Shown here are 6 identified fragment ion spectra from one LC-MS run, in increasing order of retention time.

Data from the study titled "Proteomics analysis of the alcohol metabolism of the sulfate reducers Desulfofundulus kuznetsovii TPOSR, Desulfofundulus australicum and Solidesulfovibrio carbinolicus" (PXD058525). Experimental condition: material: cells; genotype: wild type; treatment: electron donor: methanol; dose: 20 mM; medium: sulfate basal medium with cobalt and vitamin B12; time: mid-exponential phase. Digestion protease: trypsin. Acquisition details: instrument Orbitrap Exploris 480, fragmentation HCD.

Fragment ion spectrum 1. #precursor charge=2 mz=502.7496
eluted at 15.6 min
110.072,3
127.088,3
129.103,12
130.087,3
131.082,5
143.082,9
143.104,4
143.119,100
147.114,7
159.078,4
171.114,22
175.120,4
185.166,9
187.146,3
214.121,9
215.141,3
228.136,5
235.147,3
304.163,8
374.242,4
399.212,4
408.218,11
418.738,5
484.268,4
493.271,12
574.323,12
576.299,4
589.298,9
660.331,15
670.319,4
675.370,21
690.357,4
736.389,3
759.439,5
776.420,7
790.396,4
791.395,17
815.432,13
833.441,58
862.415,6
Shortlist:
1) AAAMAGIDER (90%)
Modifications: none
Monoisotopic mass: 1003.4757 Da
Backbone bonds with an ion: 6 of 9
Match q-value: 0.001
From protein: ABC transporter ATP-binding protein (C3Y92_10000, A0A4P6I192)
Protein positions: 460-469
Residues the ladder does not order: G6-D8
Peak labels: y6 (660.331); y5 (589.298); b3 (214.121); b2 (143.082); y2 (304.163); y8 (862.415); y1 (175.120)
Likely also present: GIGTTAENLK (2+), giving y1 (147.114); b2 (171.114); b3 (228.136); y3 (374.242); y5 (574.323); y6 (675.370); y7 (776.420); y8 (833.441)

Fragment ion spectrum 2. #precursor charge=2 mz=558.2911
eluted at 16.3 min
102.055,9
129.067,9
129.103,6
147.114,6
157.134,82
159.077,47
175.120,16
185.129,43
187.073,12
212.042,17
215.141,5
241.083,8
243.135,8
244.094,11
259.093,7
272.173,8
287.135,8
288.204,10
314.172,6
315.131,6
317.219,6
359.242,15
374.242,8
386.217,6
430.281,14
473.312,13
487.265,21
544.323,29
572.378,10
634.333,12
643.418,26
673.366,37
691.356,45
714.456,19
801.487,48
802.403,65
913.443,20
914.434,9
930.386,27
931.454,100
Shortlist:
1) ALEEENAALR (99%)
Modifications: none
Monoisotopic mass: 1114.5619 Da
Backbone bonds with an ion: 8 of 9
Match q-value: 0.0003
From protein: Cell division protein ZapB (C3Y92_17990, A0A4P6HPK9)
Protein positions: 20-29
Residues the ladder does not order: A1-L2
Peak labels: y8 (931.454); a2 (157.134); y7 (802.403); b2 (185.129); y6 (673.366); y5 (544.323); y8-H2O (913.443); y1 (175.120); y3 (359.242); y4 (430.281); internal EN (244.094); y2 (288.204); imm(E) (102.055); y8-NH3 (914.434); internal LE (243.135); internal EE-H2O (241.083); internal EE (259.093); internal ENA (315.131); b3 (314.172); internal LE-CO (215.141)

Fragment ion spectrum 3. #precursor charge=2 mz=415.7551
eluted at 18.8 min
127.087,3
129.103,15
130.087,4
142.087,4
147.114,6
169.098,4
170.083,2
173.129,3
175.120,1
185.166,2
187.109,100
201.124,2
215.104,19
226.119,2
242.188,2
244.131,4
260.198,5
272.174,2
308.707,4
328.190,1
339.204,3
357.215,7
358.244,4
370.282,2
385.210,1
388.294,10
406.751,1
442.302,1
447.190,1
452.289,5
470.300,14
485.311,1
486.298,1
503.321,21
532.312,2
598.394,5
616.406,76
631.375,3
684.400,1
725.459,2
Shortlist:
1) DVLDKLK (99%)
Modifications: none
Monoisotopic mass: 829.4909 Da
Backbone bonds with an ion: 6 of 6
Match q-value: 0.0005
Residues the ladder does not order: none
Peak labels: a2 (187.109); y5 (616.406); y4 (503.321); b2 (215.104); y1-H2O (129.103); internal LDKL (470.300); y3 (388.294); internal LDK (357.215); y1 (147.114); y2 (260.198); y5-H2O (598.394); y5 2+ (308.707); y6 2+ (358.244); internal DK (244.131); y1-NH3 (130.087); y2-H2O (242.188); y3-H2O (370.282); y4-H2O (485.311); b6 (684.400); prec-H2O 2+ (406.751); y4-NH3 (486.298); b3 (328.190)

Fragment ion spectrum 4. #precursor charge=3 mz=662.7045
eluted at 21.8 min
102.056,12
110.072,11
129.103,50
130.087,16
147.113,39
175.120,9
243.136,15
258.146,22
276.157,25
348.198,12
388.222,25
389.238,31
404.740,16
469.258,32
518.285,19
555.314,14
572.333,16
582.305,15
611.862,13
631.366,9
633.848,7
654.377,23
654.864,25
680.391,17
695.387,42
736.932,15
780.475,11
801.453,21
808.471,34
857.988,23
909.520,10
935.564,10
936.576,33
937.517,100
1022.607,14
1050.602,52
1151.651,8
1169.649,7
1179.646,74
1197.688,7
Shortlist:
1) DGVLELHLPRQEKAQPR (90%)
Modifications: none
Monoisotopic mass: 1985.0807 Da
Backbone bonds with an ion: 7 of 16
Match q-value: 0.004
From protein: Molecular chaperone Hsp20 (C3Y92_04350, A0A4P6HHB9)
Protein positions: 99-115
Residues the ladder does not order: D1-V3, P9-P16
Peak labels: y14 2+ (857.988); y13 2+ (801.453); y11 2+ (680.391); y14 3+ (572.333); y12 2+ (736.932); y9 2+ (555.314); y10 2+ (611.862); imm(E) (102.056); imm(H) (110.072); y1 (175.120)

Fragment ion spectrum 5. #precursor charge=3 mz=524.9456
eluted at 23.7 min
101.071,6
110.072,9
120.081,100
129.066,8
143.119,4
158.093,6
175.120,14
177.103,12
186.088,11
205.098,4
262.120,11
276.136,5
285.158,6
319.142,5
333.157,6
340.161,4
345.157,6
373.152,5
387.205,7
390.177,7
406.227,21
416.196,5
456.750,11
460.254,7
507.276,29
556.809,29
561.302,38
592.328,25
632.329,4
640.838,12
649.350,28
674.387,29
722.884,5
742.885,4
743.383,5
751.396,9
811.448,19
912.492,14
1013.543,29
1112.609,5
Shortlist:
1) AGFNAVTTHITAVDR (99%)
Modifications: none
Monoisotopic mass: 1571.8056 Da
Backbone bonds with an ion: 12 of 14
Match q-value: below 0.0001
From protein: Pyridine nucleotide-disulfide oxidoreductase (C3Y92_14575, A0A4P6HMG7)
Protein positions: 360-374
Residues the ladder does not order: A12-D14
Peak labels: imm(F) (120.081); y5 (561.302); y10 2+ (556.809); y6 (674.387); y9 2+ (507.276); y9 (1013.543); y12 2+ (649.350); y11 2+ (592.328); y7 2+ (406.227); y7 (811.448); y1 (175.120); y8 (912.492); y12-NH3 2+ (640.838); internal GF-CO (177.103); y8 2+ (456.750); internal FN (262.120); internal NA (186.088); y14 2+ (751.396); imm(H) (110.072); b2 (129.066); y4 (460.254); b4 (390.177); internal NAV (285.158); a2 (101.071); y1-NH3 (158.093); internal FNA (333.157); y10 (1112.609); internal GFN (319.142); y14-NH3 2+ isotope (743.383); b3 (276.136); y13 2+ (722.884); b4-NH3 (373.152); internal TTH (340.161); internal GF (205.098); y14-NH3 2+ (742.885)

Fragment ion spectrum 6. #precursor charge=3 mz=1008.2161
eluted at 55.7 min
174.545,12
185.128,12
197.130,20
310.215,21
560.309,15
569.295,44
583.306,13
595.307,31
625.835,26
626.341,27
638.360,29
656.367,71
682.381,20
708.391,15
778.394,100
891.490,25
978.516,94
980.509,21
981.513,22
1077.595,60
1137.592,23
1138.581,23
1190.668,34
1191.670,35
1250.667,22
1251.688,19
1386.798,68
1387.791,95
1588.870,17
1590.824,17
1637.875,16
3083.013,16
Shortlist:
1) EGIDKIPSPEAILASDPVLVSLPEVFMR (90%)
Modifications: none
Monoisotopic mass: 3021.6097 Da
Backbone bonds with an ion: 11 of 27
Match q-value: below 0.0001
From protein: Phosphohydrolase (C3Y92_14415, A0A4P6HQD4)
Protein positions: 106-133
Residues the ladder does not order: E1-I6, P7-A11, S15-D16, P17-V18, P23-R28
Peak labels: y6 (778.394); y12 isotope (1387.791); y8 (978.516); b6 (656.367); y12 (1386.798); y9 (1077.595); b11 2+ (569.295); y10 isotope (1191.670); y10 (1190.668); b6-H2O (638.360); b12 2+ isotope (626.341); b12 2+ (625.835); y7 (891.490); b11 (1137.592); b12 (1250.667); internal PVL (310.215); internal PV (197.130); b13 2+ (682.381); y14 (1588.870); internal AI (185.128)